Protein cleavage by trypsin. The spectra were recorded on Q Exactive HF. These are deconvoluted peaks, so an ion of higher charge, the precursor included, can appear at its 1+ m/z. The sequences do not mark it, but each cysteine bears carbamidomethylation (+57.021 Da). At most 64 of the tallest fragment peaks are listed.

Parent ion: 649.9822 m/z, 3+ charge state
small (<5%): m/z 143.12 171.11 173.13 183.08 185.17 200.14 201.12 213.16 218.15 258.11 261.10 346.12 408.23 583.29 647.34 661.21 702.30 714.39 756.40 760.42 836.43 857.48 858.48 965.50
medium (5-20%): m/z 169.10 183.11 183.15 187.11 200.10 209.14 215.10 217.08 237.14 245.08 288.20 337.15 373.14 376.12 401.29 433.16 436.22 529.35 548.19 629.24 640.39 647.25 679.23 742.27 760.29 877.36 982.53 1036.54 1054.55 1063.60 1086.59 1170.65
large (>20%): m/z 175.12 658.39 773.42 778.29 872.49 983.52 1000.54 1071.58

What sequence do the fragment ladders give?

The precursor m/z of 649.9822 at charge 3+ translates to a neutral mass of 1946.925 Da.

y series | from C-terminus | start H2O + H+ (19.018):
y1 175.12: +156.10 = R
y2 288.20: +113.08 = L/I
y3 401.29: +113.09 = L/I
y4 529.35: +128.06 = Q
y5 658.39: +129.04 = E
y6 773.42: +115.03 = D
y7 872.49: +99.07 = V
y8 1000.54: +128.05 = Q
y9 1071.58: +71.04 = A
y10 1170.65: +99.07 = V
Intact peptide (MH+) less the final y ion: 777.28 = an unassigned stretch

Starting from a proton (1.007), the b series reads from the N-terminus:
b2 215.10: +214.09 = a gap, perhaps D + V
b 647.25: +432.15 = an unassigned stretch
b 778.29: +131.04 = M
b 877.36: +99.07 = V

Sequence with mass gaps: <gap 214.09><gap 432.15>MVAQVDEQLLR. I and L are not distinguished.

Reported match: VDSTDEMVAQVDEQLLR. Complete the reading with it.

- VD: calculated 214.095, observed 214.09
- STDE: calculated 432.149, observed 432.15
Whole peptide: calculated 1946.926 Da, measured 1946.925.

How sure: 0.99
Fragment ions: VA-CO internal (143.12), VA internal (171.11), y(1) (175.12), a(2) (187.11), AQ internal (200.10), b(2) (215.10), TD internal (217.08), DE internal (245.08), EQ internal (258.11), y(2) (288.20), TDE internal (346.12), DEQ internal (373.14), DEM internal (376.12), y(3) (401.29), STDE internal (433.16), y(4) (529.35), b(6)-H2O (629.24), b(6) (647.25), y(5) (658.39), b(7)-H2O (760.29), y(6) (773.42), b(7) (778.29), y(7) (872.49), b(8) (877.36), y(8)-H2O (982.53), y(8)-NH3 (983.52), y(8) (1000.54), y(9)-NH3 (1054.55), y(9) (1071.58), y(10) (1170.65)